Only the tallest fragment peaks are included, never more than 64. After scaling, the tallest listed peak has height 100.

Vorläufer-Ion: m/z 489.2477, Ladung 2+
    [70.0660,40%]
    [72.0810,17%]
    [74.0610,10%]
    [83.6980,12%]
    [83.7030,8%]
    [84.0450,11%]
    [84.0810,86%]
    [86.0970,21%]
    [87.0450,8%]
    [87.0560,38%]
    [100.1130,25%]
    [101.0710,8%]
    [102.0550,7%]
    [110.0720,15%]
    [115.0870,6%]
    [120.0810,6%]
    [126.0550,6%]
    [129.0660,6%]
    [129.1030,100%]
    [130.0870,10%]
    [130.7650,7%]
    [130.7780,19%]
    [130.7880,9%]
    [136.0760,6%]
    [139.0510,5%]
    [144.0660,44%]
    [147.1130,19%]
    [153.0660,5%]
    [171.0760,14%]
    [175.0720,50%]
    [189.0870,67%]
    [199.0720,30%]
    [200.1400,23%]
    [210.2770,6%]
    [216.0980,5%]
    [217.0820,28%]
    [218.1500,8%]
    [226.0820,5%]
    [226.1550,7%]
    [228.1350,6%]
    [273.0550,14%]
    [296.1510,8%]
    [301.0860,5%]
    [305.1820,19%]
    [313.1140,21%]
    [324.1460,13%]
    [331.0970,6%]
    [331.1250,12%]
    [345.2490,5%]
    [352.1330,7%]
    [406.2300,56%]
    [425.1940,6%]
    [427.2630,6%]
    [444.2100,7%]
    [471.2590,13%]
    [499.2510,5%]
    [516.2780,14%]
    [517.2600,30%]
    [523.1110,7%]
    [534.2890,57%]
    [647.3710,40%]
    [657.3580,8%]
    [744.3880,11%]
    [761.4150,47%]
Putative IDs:
1. DTNIQTSAK 99%
Mods: none
Molecular formula: C39H68N12O17
Calculated mass: 976.4825 Da
Precursor error: -1.7 ppm
Intensity explained: 64%
Bonds covered: 7 of 8
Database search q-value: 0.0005
Organism: Homo sapiens
Observed mass: 976.481 Da
Order taken from the database: D1-T2
Labelled peaks:
    [70.0660,40%] [n/a]
    [72.0810,17%] [n/a]
    [74.0610,10%] [immonium T]
    [83.6980,12%] [n/a]
    [83.7030,8%] [n/a]
    [84.0450,11%] [immonium Q-NH3]
    [84.0810,86%] [immonium K-NH3]
    [86.0970,21%] [immonium L/I]
    [87.0450,8%] [n/a]
    [87.0560,38%] [immonium N]
    [100.1130,25%] [n/a]
    [101.0710,8%] [immonium Q]
    [102.0550,7%] [n/a]
    [110.0720,15%] [n/a]
    [115.0870,6%] [n/a]
    [120.0810,6%] [n/a]
    [126.0550,6%] [n/a]
    [129.0660,6%] [n/a]
    [129.1030,100%] [y1-H2O]
    [130.0870,10%] [y1-NH3]
    [130.7650,7%] [n/a]
    [130.7780,19%] [n/a]
    [130.7880,9%] [n/a]
    [136.0760,6%] [n/a]
    [139.0510,5%] [n/a]
    [144.0660,44%] [n/a]
    [147.1130,19%] [y1]
    [153.0660,5%] [n/a]
    [171.0760,14%] [n/a]
    [175.0720,50%] [n/a]
    [189.0870,67%] [a2]
    [199.0720,30%] [b2-H2O]
    [200.1400,23%] [y2-H2O]
    [210.2770,6%] [n/a]
    [216.0980,5%] [int TN]
    [217.0820,28%] [b2]
    [218.1500,8%] [y2]
    [226.0820,5%] [n/a]
    [226.1550,7%] [n/a]
    [228.1350,6%] [int NI]
    [273.0550,14%] [n/a]
    [296.1510,8%] [n/a]
    [301.0860,5%] [n/a]
    [305.1820,19%] [y3]
    [313.1140,21%] [b3-H2O]
    [324.1460,13%] [n/a]
    [331.0970,6%] [n/a]
    [331.1250,12%] [b3]
    [345.2490,5%] [n/a]
    [352.1330,7%] [n/a]
    [406.2300,56%] [y4]
    [425.1940,6%] [n/a]
    [427.2630,6%] [n/a]
    [444.2100,7%] [b4]
    [471.2590,13%] [n/a]
    [499.2510,5%] [n/a]
    [516.2780,14%] [y5-H2O]
    [517.2600,30%] [y5-NH3]
    [523.1110,7%] [n/a]
    [534.2890,57%] [y5]
    [647.3710,40%] [y6]
    [657.3580,8%] [n/a]
    [744.3880,11%] [y7-NH3]
    [761.4150,47%] [y7]

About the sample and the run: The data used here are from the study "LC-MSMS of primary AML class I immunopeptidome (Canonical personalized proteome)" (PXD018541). The biological material was derived from Homo sapiens. About 98 million thawed leukemic blasts were snap-frozen. MHC class I peptides were immunopurified and analysed by label-free LC-MS/MS on a Q Exactive HF, mostly in two technical replicates per sample. Recorded for this sample: material: leukemic blasts; clinical group: acute myeloid leukemia; extract: MHC class I peptides. These peptides were analyzed without prior protease digestion. Spectrometer: Q Exactive HF.